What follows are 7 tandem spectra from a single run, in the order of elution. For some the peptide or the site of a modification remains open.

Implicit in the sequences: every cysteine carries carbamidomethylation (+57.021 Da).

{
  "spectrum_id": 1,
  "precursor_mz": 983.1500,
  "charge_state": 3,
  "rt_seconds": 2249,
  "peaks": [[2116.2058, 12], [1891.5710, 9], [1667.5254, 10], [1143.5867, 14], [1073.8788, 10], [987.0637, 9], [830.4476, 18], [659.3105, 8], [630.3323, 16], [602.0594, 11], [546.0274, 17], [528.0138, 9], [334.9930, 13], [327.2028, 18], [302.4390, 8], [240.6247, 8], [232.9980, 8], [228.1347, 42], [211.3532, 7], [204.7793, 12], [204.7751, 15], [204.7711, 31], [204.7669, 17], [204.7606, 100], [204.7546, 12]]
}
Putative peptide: NLVGQAPQGHSQSNQQQGQQSLQQAQR isolated at M+2, 55% or other, 45%
Precursor neutral mass: 2946.428 Da (M+2 peak)
Annotation: 228.1347 -> b2, 327.2028 -> b3, 830.4476 -> y7, 630.3323 -> y5, 1143.5867 -> y10

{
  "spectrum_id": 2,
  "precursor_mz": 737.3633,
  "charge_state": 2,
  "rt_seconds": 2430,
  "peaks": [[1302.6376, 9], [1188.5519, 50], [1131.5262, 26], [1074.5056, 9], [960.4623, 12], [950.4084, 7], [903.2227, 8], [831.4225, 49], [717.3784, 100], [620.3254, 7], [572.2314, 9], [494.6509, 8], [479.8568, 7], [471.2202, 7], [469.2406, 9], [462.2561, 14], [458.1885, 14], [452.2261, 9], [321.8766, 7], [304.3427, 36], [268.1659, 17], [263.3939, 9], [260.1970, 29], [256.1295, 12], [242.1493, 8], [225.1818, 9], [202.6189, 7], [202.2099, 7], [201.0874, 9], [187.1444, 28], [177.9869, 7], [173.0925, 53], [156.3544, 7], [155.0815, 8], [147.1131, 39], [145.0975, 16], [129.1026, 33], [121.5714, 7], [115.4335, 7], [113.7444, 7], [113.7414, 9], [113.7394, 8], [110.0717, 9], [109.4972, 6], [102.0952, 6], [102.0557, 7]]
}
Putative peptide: ATLGGNENPSASDIK, 99%
Precursor neutral mass: 1472.712 Da
Specificity: one end was not made by the enzyme
Order taken from the database: A1-T2, S10-A11, S12-D13
Annotation: 717.3784 -> y7, 173.0925 -> b2, 1188.5519 -> y12, 831.4225 -> y8, 147.1131 -> y1, 129.1026 -> y1-H2O, 260.1970 -> y2, 1131.5262 -> y11, 268.1659 -> b3-H2O, 145.0975 -> a2, 462.2561 -> y4, 458.1885 -> int PSASD, 256.1295 -> int PSA, 960.4623 -> y9, 1074.5056 -> y10, 155.0815 -> b2-H2O, 620.3254 -> y6, 102.0557 -> imm. E

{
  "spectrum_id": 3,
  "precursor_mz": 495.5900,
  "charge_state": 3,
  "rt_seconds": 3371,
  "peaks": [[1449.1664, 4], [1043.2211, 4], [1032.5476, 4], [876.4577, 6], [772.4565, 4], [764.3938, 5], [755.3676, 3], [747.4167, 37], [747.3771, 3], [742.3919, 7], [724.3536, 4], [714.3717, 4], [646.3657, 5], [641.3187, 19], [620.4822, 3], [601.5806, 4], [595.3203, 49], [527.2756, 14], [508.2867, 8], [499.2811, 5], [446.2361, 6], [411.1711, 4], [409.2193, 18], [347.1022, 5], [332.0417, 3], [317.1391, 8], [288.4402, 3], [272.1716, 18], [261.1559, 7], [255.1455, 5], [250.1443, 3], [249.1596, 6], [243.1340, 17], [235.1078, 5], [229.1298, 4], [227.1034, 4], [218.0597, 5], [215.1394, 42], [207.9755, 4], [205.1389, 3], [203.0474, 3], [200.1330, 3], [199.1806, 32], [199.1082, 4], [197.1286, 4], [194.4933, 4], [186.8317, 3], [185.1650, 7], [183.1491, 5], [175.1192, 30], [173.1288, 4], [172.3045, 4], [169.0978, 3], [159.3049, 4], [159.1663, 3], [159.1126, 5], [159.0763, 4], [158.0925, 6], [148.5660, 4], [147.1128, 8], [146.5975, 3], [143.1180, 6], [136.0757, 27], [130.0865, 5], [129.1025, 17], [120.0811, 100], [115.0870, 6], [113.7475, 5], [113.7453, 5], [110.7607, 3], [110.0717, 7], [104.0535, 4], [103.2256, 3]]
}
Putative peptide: RCPINTFSVYAR isolated at M+1, 99%
Precursor neutral mass: 1483.748 Da (M+1 peak)
Order taken from the database: R1-C2, P3-I4, Y10-A11
Annotation: 120.0811 -> imm. F, 595.3203 -> y5, 175.1192 -> y1, 136.0757 -> imm. Y, 641.3187 -> b5, 409.2193 -> y3, 527.2756 -> b4, 317.1391 -> b2, 508.2867 -> y4, 742.3919 -> y6, 158.0925 -> y1-NH3, 499.2811 -> a4, 235.1078 -> int FS, 229.1298 -> y2-NH3, 724.3536 -> b6-H2O

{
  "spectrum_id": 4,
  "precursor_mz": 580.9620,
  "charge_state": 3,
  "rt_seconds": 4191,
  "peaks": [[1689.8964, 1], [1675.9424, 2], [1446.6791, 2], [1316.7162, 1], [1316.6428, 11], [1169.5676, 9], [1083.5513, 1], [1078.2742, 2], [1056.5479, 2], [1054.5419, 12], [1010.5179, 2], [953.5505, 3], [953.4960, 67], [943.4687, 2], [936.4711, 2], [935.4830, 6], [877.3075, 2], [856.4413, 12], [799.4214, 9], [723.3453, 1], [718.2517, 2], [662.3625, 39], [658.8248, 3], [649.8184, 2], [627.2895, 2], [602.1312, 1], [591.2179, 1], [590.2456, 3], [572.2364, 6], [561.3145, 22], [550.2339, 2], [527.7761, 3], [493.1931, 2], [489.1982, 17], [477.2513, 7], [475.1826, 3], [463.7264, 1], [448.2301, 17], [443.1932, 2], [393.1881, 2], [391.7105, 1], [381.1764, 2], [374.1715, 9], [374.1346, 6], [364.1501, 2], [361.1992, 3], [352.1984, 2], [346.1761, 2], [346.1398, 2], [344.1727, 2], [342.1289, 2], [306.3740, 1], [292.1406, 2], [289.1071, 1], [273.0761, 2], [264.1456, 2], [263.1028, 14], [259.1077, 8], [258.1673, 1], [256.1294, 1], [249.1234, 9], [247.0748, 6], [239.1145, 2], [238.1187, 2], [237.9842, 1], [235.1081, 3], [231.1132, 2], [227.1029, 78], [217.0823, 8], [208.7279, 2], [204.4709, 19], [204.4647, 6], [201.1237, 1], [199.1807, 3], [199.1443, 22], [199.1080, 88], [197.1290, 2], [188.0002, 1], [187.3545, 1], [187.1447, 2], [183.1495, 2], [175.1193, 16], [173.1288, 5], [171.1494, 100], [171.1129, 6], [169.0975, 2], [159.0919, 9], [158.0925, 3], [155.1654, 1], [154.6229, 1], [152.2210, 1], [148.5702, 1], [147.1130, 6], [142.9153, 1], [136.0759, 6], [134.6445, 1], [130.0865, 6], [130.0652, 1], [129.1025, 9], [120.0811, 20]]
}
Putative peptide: VVPEFDTPGHTLSWR, 75% or other, 25%
Precursor neutral mass: 1739.864 Da
Annotation: 171.1494 -> a2, 199.1080 -> int TP, 227.1029 -> int PE, 953.4960 -> y8, 662.3625 -> y5, 199.1443 -> b2, 561.3145 -> y4, 120.0811 -> imm. F, 448.2301 -> y3, 489.1982 -> int PEFD, 175.1193 -> y1, 263.1028 -> int FD, 1054.5419 -> y9, 856.4413 -> y7, 1316.6428 -> y11, 1169.5676 -> y10, 374.1715 -> int PEF, 799.4214 -> y6, 159.0919 -> imm. W, 217.0823 -> int DT, 477.2513 -> y8++, 935.4830 -> y8-H2O, 171.1129 -> int TP-CO, 173.1288 -> int LS-CO, 527.7761 -> y9++, 658.8248 -> y11++, 590.2456 -> int PEFDT, 158.0925 -> y1-NH3, 361.1992 -> y2, 235.1081 -> int FD-CO, 239.1145 -> int HT, 649.8184 -> y11-H2O++, 292.1406 -> int PGH, 346.1398 -> int FDT-H2O, 936.4711 -> y8-NH3, 352.1984 -> int HTL, 197.1290 -> int VP, 493.1931 -> int EFDT, 393.1881 -> int TPGH, 364.1501 -> int FDT, 344.1727 -> y2-NH3, 238.1187 -> int TPG-H2O, 256.1294 -> int TPG, 723.3453 -> y12++, 201.1237 -> int LS

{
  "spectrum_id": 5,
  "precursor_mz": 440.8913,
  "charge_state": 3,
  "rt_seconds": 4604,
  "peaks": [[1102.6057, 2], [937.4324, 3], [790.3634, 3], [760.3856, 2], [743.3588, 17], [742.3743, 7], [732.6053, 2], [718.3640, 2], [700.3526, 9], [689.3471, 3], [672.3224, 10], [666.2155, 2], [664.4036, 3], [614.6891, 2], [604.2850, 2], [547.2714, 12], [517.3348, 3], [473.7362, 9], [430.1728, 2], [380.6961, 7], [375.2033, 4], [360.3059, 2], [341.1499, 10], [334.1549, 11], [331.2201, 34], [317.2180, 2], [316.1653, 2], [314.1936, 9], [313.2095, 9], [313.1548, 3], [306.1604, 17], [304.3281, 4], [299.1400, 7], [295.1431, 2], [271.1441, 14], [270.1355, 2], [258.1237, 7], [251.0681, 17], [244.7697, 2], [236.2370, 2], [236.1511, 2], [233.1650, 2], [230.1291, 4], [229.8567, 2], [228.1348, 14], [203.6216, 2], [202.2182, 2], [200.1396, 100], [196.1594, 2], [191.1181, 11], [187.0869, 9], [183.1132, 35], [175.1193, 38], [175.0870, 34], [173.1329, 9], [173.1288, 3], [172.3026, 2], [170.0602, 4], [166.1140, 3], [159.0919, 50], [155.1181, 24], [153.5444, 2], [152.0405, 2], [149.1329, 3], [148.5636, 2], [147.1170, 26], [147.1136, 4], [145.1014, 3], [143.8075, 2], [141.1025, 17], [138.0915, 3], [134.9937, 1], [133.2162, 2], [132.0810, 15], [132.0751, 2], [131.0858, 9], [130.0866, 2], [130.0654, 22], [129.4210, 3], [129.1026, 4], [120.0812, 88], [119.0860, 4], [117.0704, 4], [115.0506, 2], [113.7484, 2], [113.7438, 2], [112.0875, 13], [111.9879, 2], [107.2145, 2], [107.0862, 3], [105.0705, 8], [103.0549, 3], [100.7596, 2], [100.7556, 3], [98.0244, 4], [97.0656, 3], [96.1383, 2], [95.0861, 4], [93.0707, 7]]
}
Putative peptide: NLFWAGWDRR, 99%
Precursor neutral mass: 1319.652 Da
Specificity: one end was not made by the enzyme
Order taken from the database: N1-L2, A5-G6, W7-D8
Annotation: 200.1396 -> a2, 120.0812 -> imm. F, 159.0919 -> imm. W, 175.1193 -> y1, 331.2201 -> y2, 743.3588 -> y6-NH3, 306.1604 -> int FW-CO, 228.1348 -> b2, 112.0875 -> imm. R-NH3, 547.2714 -> y8++, 334.1549 -> int FW, 314.1936 -> y2-NH3, 313.2095 -> y2-H2O, 473.7362 -> y7++, 380.6961 -> y6++, 742.3743 -> y6-H2O, 258.1237 -> int WA, 230.1291 -> int WA-CO, 375.2033 -> b3, 166.1140 -> y2++, 689.3471 -> b6, 760.3856 -> y6, 430.1728 -> int AGWD

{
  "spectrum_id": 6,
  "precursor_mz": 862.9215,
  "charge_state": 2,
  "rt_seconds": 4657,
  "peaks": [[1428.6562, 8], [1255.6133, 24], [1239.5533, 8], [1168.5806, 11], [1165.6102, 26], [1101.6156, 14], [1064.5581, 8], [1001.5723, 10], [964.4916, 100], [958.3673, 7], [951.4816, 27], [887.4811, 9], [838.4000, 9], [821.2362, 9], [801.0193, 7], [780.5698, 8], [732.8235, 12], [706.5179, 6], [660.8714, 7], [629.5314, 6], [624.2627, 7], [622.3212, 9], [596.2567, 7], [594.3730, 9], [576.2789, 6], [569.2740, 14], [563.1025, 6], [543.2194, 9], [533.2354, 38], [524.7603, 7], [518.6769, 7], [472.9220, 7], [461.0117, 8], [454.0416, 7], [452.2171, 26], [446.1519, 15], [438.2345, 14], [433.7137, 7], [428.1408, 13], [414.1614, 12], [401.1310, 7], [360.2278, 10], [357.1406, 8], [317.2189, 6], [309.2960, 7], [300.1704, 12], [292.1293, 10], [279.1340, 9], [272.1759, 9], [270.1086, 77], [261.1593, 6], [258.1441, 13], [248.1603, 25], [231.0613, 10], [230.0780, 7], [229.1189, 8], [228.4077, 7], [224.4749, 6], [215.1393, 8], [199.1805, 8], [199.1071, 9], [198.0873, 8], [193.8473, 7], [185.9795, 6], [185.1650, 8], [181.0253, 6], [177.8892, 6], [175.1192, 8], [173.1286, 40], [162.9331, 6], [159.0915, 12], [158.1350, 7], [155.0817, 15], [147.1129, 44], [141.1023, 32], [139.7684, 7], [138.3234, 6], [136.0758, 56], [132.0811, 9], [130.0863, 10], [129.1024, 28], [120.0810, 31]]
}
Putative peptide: DDNTLTILDTGIGM(ox)TK isolated at M+1, 90%
Precursor neutral mass: 1723.828 Da (M+1 peak)
Order taken from the database: N3-T4, D9-T10, G11-I12, G13-M14
Annotation: 147.1129 -> y1, 129.1024 -> y1-H2O, 951.4816 -> y9, 1165.6102 -> y11, 452.2171 -> y4, 248.1603 -> y2, 1255.6133 -> b12-NH3, 446.1519 -> b4, 1101.6156 -> y11-CH4SO, 428.1408 -> b4-H2O, 231.0613 -> b2, 130.0863 -> y1-NH3, 887.4811 -> y9-CH4SO, 622.3212 -> y6, 838.4000 -> y8, 1064.5581 -> y10

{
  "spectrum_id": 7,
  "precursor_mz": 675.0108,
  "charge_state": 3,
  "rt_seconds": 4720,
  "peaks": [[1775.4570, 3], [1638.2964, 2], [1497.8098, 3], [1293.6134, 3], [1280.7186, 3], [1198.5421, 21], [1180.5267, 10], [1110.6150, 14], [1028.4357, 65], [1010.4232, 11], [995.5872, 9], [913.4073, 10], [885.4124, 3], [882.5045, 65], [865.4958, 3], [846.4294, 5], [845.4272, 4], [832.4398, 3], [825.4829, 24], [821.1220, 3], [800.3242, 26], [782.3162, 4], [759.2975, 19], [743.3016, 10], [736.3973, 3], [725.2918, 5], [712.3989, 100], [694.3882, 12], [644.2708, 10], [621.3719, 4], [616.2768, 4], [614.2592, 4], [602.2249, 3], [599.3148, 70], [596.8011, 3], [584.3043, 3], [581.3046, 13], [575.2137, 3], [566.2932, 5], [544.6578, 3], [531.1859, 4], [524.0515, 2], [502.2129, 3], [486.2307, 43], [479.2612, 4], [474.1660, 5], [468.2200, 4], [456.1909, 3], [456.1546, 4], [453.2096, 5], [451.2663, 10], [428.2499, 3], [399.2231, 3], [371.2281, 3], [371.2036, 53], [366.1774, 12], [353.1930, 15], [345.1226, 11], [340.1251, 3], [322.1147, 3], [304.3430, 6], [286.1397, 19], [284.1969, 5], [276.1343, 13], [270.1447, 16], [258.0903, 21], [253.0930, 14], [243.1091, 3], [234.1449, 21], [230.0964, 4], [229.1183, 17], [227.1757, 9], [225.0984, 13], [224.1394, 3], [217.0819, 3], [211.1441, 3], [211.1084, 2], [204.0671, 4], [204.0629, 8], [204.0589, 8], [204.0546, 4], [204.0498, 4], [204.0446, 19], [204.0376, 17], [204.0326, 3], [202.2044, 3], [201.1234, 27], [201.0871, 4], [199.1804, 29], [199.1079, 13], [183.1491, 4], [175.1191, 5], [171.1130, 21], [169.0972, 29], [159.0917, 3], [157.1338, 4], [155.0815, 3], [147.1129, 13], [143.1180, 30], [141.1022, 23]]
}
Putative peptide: APTPCSEGIDLGIIIDHSK, 75% or other, 25%
Precursor neutral mass: 2022.011 Da
Annotation: 712.3989 -> y6, 599.3148 -> y5, 882.5045 -> y8, 1028.4357 -> b10, 371.2036 -> y3, 486.2307 -> y4, 143.1180 -> int GI-CO, 169.0972 -> b2, 199.1804 -> int II-CO, 201.1234 -> int ID-CO, 800.3242 -> b8, 825.4829 -> y7, 141.1022 -> a2, 1198.5421 -> b12, 234.1449 -> y2, 258.0903 -> int PC, 171.1130 -> int GI, 286.1397 -> int GID, 229.1183 -> int ID, 270.1447 -> b3, 353.1930 -> y3-H2O, 253.0930 -> int DH, 1110.6150 -> y10, 225.0984 -> int HS, 147.1129 -> y1, 199.1079 -> int PT, 581.3046 -> y5-H2O, 694.3882 -> y6-H2O, 366.1774 -> int IDH, 1010.4232 -> b10-H2O, 345.1226 -> int PCS, 913.4073 -> b9, 644.2708 -> int PCSEGI, 1180.5267 -> b12-H2O, 743.3016 -> b7, 227.1757 -> int II, 995.5872 -> y9, 284.1969 -> int LGI, 453.2096 -> int IDHS, 725.2918 -> b7-H2O, 474.1660 -> int PCSE, 479.2612 -> int IIDH, 468.2200 -> y4-H2O, 782.3162 -> b8-H2O, 614.2592 -> b6, 230.0964 -> int PC-CO, 531.1859 -> int PCSEG, 217.0819 -> int SE, 1293.6134 -> b13-H2O, 399.2231 -> int GIDL, 885.4124 -> a9, 340.1251 -> int DHS, 322.1147 -> int DHS-H2O, 1280.7186 -> y12, 456.1909 -> int PTPC

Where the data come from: Protein digestion was performed with trypsin. Instrument of acquisition: Q Exactive.